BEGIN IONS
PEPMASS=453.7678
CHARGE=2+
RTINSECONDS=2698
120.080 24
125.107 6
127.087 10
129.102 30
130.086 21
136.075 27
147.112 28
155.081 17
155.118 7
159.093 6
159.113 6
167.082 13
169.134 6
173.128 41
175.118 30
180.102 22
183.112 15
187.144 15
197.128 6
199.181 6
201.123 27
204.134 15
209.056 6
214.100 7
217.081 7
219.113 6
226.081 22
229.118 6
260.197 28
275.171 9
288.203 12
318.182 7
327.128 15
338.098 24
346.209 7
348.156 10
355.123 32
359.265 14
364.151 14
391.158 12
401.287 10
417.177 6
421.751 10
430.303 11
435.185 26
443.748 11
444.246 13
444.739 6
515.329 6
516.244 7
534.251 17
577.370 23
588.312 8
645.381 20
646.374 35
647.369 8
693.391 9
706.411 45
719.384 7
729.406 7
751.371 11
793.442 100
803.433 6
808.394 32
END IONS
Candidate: LSEFAVLK
ID confidence: 0.99
Mods: none
Calculated mass: 905.5222 Da
Share of listed intensity explained: 44%
Bonds covered: 7 of 7
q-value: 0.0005
Protein match: Nesprin-1 (Syne1, Q6ZWR6)
Position in protein: 5122-5129
Protein's organism: Mus musculus
Residues whose order the peaks leave open: none
What each peak is: 120.080 [imm F], 129.102 [y1-18], 130.086 [y1-17], 147.112 [y1], 173.128 [a2], 183.112 [b2-18], 201.123 [b2], 260.197 [y2], 318.182 [internal FAV], 348.156 [internal EFA], 359.265 [y3], 364.151 [internal SEF], 430.303 [y4], 435.185 [internal SEFA], 577.370 [y5], 706.411 [y6], 793.442 [y7]

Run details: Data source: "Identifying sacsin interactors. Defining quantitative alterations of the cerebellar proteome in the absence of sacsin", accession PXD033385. The study covers Homo sapiens and Mus musculus. Recorded for this sample: strain: C57BL/6; material: cerebellum; genotype: Sacs knockout; extract: whole tissue lysate (8 M urea); method: Orbitrap Exploris 480. The peptides result from digestion with trypsin. Precursors were fragmented using HCD.